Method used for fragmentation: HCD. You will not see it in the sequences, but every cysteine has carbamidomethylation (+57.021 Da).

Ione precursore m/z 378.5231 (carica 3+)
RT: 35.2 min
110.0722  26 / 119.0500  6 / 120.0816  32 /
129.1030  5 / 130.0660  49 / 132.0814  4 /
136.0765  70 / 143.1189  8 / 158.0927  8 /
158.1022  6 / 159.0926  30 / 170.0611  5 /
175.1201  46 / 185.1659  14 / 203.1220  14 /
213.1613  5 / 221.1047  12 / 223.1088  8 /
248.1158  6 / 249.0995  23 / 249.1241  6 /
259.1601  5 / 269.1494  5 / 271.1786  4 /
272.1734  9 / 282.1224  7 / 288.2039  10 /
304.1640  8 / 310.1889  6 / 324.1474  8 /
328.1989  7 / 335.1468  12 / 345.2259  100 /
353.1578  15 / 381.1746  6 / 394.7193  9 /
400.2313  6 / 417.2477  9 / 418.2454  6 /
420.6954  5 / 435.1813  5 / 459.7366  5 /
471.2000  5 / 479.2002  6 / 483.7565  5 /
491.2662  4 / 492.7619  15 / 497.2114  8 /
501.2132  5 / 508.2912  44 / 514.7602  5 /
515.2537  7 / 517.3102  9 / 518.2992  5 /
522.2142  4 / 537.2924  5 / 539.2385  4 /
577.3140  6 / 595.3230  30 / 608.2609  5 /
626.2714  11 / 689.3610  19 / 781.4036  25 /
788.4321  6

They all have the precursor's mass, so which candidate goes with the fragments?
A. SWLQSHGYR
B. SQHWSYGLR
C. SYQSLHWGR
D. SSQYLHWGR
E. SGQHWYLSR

Pick B, SQHWSYGLR. Matched ions (b and y): 2 for A, 10 for B, 1 for C, 1 for D and 1 for E.

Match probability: 0.99
Ion assignments: y1 at 175.1201; y2 at 288.2039; y3 at 345.2259; y4 at 508.2912; y5 at 595.3230; y6 at 781.4036; y7++ at 459.7366; b3 at 353.1578; b4 at 539.2385; b5 at 626.2714; y1-NH3 at 158.0927; y2-NH3 at 271.1786; y3-NH3 at 328.1989; y4-NH3 at 491.2662; y5-H2O at 577.3140; y8-H2O++ at 514.7602; y8-NH3++ at 515.2537; b3-H2O at 335.1468; b4-NH3 at 522.2142; b5-H2O at 608.2609; internal HW at 324.1474; imm(H) at 110.0722; imm(Y) at 136.0765; imm(W) at 159.0926